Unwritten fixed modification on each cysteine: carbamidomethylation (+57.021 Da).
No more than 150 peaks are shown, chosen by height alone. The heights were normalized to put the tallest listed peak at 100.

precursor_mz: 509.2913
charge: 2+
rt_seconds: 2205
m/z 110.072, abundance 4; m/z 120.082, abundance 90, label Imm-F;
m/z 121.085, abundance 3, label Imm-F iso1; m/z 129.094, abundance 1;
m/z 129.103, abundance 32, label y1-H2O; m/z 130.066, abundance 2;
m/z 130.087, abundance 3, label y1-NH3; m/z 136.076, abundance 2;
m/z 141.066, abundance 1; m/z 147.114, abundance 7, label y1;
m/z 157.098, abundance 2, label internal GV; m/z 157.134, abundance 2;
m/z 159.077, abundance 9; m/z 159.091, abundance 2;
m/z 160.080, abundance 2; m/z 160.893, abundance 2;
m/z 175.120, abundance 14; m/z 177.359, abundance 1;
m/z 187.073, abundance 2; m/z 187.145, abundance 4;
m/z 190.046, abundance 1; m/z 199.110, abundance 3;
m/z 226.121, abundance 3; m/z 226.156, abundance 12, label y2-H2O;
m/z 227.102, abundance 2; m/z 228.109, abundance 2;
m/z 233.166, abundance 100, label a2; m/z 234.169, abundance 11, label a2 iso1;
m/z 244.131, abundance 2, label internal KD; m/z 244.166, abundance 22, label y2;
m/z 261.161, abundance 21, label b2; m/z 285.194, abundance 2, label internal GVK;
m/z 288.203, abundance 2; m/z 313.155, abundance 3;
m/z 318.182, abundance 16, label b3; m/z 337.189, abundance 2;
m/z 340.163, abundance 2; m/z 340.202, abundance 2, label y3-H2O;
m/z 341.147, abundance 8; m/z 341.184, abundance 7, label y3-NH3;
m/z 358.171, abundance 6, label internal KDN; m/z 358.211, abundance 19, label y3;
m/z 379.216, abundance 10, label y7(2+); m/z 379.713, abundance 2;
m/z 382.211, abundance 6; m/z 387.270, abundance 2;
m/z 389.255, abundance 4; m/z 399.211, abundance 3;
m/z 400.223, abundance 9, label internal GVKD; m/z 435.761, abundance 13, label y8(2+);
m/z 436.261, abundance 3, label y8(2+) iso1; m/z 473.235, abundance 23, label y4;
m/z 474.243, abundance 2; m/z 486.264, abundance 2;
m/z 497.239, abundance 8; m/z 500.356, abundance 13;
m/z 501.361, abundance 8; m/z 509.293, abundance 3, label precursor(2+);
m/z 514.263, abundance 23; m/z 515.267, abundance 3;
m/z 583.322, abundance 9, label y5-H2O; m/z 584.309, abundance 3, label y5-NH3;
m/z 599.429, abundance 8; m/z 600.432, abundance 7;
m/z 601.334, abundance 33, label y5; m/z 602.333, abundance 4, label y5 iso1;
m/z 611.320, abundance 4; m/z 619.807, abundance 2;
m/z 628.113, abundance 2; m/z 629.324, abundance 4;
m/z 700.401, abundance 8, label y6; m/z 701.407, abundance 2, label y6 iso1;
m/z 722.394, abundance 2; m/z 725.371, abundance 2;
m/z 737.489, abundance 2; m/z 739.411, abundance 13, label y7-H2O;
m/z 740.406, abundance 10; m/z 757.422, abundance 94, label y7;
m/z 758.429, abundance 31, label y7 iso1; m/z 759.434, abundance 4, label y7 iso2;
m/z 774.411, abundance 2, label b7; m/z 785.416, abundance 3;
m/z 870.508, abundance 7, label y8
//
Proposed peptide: FLGVKDNPK (99%)
Elemental formula: C47H76N12O13 | Calculated mass: 1016.5655 Da | Precursor error: +2.5 ppm | Cleavages seen: 8 of 8 | Organism: Homo sapiens | Residues the ladder does not order: none

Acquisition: Species: Homo sapiens. Ions fragmented via HCD.